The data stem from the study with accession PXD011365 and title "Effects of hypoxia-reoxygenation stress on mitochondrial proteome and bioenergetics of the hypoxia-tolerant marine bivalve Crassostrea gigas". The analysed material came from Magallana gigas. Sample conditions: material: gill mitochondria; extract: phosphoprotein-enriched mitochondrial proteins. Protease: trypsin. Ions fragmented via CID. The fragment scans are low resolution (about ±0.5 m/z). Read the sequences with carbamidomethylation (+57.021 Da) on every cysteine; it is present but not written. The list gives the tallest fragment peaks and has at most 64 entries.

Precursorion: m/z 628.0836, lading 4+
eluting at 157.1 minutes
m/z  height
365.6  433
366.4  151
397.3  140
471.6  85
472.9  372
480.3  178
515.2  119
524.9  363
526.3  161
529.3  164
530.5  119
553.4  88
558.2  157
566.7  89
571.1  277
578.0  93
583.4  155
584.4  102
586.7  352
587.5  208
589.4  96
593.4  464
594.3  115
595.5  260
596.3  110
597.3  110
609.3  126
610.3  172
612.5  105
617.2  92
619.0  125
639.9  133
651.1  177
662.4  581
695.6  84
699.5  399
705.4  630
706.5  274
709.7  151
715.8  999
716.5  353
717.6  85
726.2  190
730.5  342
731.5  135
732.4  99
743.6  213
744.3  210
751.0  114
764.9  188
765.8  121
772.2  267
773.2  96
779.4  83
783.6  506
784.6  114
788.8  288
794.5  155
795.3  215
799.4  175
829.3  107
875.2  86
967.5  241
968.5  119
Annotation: 715.8: y12^2 or b19^3; 705.4: y18^3; 662.4: y17^3; 783.6: b14^2; 593.4: y5; 472.9: y8^2; 730.5: y6; 772.2: y13^2; 967.5: b9; 726.2: b13^2 or b7; 480.3: y4; 651.1: y11^2; 526.3: b5; 731.5: y6 M+1; 968.5: b9 M+1; 594.3: y5 M+1; 597.3: b6
Proposed peptide: [-17.0265]-QGLDEAEKILEKIDTLHLDFAK (high, 99%)
PTMs: cyclisation to pyroglutamate on the N-terminus
Elemental formula: C113H181N27O37
Matched intensity: 41%
Bond coverage: 9 of 21
Source protein: Alpha-actinin, sarcomeric (CGI_10003110, K1RH58)
Taxon: Magallana gigas
Measured neutral mass: 2508.305 Da